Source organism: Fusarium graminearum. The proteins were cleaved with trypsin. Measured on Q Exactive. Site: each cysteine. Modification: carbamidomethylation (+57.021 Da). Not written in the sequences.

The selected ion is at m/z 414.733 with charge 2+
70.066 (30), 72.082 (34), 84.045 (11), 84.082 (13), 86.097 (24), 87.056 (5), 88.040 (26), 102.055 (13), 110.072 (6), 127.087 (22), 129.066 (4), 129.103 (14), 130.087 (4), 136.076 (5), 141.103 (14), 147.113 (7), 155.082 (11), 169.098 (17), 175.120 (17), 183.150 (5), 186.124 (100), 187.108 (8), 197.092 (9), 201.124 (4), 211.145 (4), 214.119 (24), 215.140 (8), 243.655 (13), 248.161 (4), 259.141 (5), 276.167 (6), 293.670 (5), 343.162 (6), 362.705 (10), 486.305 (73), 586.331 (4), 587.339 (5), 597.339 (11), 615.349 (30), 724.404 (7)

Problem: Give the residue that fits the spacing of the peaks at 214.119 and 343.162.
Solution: gap=129.043; residue=glutamate (E); residue mass=129.043

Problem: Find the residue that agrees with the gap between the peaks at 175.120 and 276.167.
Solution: Difference 101.047, in line with threonine (T) (residue mass 101.048).

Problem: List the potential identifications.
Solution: NVEPITR
Estimated probability: 0.98

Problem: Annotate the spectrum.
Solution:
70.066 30 P immonium
72.082 34 V immonium
84.045 11 E-H2O immonium
84.082 13 ?
86.097 24 L/I immonium
87.056 5 a1
88.040 26 ?
102.055 13 E immonium
110.072 6 ?
127.087 22 ?
129.066 4 ?
129.103 14 ?
130.087 4 ?
136.076 5 ?
141.103 14 ?
147.113 7 ?
155.082 11 ?
169.098 17 ?
175.120 17 y1
183.150 5 internal-PI-CO
186.124 100 a2
187.108 8 ?
197.092 9 b2-NH3
201.124 4 ?
211.145 4 internal-PI
214.119 24 b2
215.140 8 internal-IT
243.655 13 y4++
248.161 4 ?
259.141 5 y2-NH3
276.167 6 y2
293.670 5 ?
343.162 6 b3
362.705 10 ?
486.305 73 y4
586.331 4 ?
587.339 5 ?
597.339 11 y5-H2O
615.349 30 y5
724.404 7 ?

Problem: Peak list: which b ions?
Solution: b2 and b3.